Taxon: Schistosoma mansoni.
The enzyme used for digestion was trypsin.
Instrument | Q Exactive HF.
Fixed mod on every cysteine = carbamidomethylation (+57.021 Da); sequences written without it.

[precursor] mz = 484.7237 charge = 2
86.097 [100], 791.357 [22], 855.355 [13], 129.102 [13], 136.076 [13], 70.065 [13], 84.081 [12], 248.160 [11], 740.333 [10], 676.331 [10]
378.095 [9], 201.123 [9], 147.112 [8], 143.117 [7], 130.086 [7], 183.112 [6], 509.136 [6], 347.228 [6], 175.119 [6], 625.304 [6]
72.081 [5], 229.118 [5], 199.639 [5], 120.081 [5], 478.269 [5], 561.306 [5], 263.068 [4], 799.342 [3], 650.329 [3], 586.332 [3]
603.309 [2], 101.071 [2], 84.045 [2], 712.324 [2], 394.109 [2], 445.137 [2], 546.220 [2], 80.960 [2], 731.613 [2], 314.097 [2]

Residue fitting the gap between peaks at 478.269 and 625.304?
Delta = 147.035; match: methionine (M) with oxidation (residue mass 147.035).

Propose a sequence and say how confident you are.
LDDM(ox)MVTK (95%); LDDMM(ox)VTK (5%)

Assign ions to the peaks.
y1	147.112
y2	248.160
y3	347.228
y4	478.269
y5	625.304
y6	740.333
y7	855.355
b2	229.118
y1-H2O	129.102
y1-NH3	130.086
y5-CH4SO	561.306
y6-CH4SO	676.331
y7-CH4SO	791.357
a2	201.123
int(DM(ox))	263.068
int(DDM(ox))	378.095
int(DM(ox)M)	394.109
int(DDM(ox)M)	509.136
immonium V	72.081
immonium K-NH3	84.081
immonium L/I	86.097

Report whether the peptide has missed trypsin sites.
Zero.

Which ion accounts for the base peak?
m/z 86.097 corresponds to immonium L/I, i.e. the immonium ion of leucine or isoleucine.

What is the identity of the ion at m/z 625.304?
It is y5 at m/z 625.304: the last 5 residues (MMVTK), charge 1+.

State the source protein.
Sm 20.8 (Sm 20.8, P91804), residues 33 to 40.